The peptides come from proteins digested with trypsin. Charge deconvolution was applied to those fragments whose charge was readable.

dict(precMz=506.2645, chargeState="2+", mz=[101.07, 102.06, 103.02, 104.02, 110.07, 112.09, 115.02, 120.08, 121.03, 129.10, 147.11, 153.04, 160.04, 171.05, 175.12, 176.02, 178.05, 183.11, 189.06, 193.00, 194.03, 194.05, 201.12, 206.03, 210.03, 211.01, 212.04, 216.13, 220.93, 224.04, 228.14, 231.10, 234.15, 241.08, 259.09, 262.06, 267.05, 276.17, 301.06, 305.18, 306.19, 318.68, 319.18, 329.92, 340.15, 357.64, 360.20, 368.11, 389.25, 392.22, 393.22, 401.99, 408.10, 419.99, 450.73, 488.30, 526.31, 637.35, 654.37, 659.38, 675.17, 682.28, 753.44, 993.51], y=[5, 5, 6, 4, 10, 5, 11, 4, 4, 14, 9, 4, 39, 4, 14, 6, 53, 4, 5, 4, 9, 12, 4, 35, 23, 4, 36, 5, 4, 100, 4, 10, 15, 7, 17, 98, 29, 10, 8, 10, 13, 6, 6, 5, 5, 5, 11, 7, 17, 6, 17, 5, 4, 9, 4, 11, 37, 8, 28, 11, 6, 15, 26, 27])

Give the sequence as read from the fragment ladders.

The precursor ion at m/z 506.2645 carries charge 2+, so its neutral mass is 1010.514 Da.

y series (read from the C-terminus; start 19.018, water plus a proton):
y1 175.12: +156.10 = R
y2 276.17: +101.05 = T
y3 389.25: +113.08 = L/I
y4 526.31: +137.06 = H
y5 654.37: +128.06 = Q
y6 753.44: +99.07 = V
Delta (MH+ - last y): 258.08 = tentatively E + E

These steps get as far as [258.08 Da]VQHLTR, leaving the gaps open. L is written for L/I.

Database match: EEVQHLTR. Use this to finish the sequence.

EE accounts for the 258.08 gap (calc. 258.085).
Total: 1010.515 Da calculated, 1010.514 Da from the precursor.

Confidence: 99%
Labelled peaks:
175.12,y1
276.17,y2
389.25,y3
526.31,y4
654.37,y5
753.44,y6
259.09,b2
637.35,y5-NH3
318.68,y5-H2O^2
319.18,y5-NH3^2
241.08,b2-H2O
340.15,b3-H2O
102.06,a1
231.10,a2
101.07,imm. Q
110.07,imm. H
112.09,imm. R-NH3